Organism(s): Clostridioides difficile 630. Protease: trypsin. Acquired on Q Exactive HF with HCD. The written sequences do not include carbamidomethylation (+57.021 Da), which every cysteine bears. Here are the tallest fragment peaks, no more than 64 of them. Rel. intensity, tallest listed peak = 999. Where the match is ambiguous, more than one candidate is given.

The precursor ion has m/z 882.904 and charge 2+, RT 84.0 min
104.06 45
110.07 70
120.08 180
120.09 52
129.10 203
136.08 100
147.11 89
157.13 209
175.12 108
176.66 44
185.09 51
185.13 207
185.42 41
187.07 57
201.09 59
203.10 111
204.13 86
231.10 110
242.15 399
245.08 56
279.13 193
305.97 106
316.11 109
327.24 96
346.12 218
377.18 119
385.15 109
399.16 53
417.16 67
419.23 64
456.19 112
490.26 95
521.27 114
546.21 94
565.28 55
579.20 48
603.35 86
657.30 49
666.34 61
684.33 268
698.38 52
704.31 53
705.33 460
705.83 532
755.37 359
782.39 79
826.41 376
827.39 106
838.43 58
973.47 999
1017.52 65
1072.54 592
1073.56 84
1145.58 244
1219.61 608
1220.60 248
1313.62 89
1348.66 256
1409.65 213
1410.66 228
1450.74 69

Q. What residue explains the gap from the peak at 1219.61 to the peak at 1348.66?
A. The gap comes to 129.05. The residue that fits is glutamate (E), residue mass 129.04.

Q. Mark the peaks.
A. {"y1": 175.12, "y5": 521.27, "y6": 684.33, "y7": 755.37, "y8": 826.41, "y9": 973.47, "y10": 1072.54, "y11": 1219.61, "y12": 1348.66, "b2": 231.10, "b3": 346.12, "b4": 417.16, "b5": 546.21, "b4-18": 399.16, "a2": 203.10, "int. DA": 187.07, "int. AE": 201.09, "int. ED": 245.08, "int. EDA": 316.11, "imm. F": 120.08, "imm. Y": 136.08}

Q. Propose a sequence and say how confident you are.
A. TEDAEFVFAAYGTTSR
Assignment confidence: 99%
Close rivals: none

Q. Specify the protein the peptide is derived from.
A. Ferredoxin/flavodoxin oxidoreductase,alpha subunit (CD630_01160, Q18CK8), residues 245 to 260.